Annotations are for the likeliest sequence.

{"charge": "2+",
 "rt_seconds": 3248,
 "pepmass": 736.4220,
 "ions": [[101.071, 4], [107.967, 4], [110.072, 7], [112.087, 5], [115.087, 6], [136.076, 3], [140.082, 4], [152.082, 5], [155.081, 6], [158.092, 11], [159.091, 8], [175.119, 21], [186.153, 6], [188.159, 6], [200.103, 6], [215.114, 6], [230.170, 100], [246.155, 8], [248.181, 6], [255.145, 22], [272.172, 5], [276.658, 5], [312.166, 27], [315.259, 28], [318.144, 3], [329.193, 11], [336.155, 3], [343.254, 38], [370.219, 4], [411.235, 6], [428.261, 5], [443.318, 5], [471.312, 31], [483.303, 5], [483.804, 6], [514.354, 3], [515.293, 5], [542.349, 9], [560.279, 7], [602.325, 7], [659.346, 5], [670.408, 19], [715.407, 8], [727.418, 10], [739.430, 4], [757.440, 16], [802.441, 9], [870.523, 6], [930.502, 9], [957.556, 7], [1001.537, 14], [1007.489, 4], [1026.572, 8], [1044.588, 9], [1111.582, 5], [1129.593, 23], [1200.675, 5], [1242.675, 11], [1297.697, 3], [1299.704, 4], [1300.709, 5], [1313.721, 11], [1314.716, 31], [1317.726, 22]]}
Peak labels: 175.119: y1 | 272.172: y2 | 329.193: y3 | 428.261: y4 | 515.293: y5 | 602.325: y6 | 715.407: y7 | 802.441: y8 | 930.502: y9 | 1001.537: y10 | 1129.593: y11 | 343.254: b1 | 471.312: b2 | 542.349: b3 | 670.408: b4 | 757.440: b5 | 870.523: b6 | 957.556: b7 | 1044.588: b8 | 1200.675: b10 | 158.092: y1-NH3 | 255.145: y2-NH3 | 312.166: y3-NH3 | 411.235: y4-NH3 | 1111.582: y11-H2O | 739.430: b5-H2O | 1026.572: b8-H2O | 315.259: a1 | 443.318: a2 | 514.354: a3 | 727.418: precursor-H2O(2+) | 155.081: internal GP | 200.103: internal QA | 101.071: immonium Q | 112.087: immonium R-NH3 | 230.170: tag ion
Leading candidate: [TMT6plex]-LQAQSLSSVGPR
P(correct): 99%
Modified residues: a TMT 6/10/11-plex tag on the N-terminus | Elemental formula: C60[13C]4H111N18[15N]O20 | Intensity explained: 72% | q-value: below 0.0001 | Order not fixed by the main ion series: none

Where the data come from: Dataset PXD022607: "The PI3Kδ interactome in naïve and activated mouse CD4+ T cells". The sample under study is from Mus musculus. Sample conditions: material: CD4+ T cell blasts; extract: streptavidin affinity purification; mixed: p110δ-AviTag vs control pull-down, unstimulated vs TCR-stimulated. Digestion enzyme: trypsin. Mass spectrometer Q Exactive Plus, fragmentation HCD.